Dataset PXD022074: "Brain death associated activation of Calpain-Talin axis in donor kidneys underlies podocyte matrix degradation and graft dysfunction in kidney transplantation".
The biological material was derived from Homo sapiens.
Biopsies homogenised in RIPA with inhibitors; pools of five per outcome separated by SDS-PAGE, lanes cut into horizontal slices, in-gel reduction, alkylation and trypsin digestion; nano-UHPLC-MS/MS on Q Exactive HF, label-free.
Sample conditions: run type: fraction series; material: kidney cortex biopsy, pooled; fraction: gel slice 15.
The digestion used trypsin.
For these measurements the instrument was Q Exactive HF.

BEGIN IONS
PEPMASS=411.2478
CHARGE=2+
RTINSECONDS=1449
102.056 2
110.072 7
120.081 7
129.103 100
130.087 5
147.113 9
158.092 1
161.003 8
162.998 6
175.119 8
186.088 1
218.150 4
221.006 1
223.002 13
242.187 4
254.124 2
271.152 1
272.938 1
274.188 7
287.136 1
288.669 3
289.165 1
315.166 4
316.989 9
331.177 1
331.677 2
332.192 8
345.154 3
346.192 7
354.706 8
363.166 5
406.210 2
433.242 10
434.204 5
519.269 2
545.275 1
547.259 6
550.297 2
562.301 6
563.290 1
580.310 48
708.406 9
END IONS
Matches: {"KIFQASK": "low", "IKFQASK": "very low"}
The peaks leave doubt about the order of one residue pair.
Measured neutral mass: 820.481 Da
Fragment ions (first sequence): 120.081 [Imm-F] | 129.103 [y1-H2O] | 130.087 [y1-NH3] | 147.113 [y1] | 242.187 [b2] | 287.136 [int(QAS)] | 433.242 [y4] | 434.204 [int(FQAS)] | 562.301 [y5-H2O] | 563.290 [y5-NH3] | 580.310 [y5]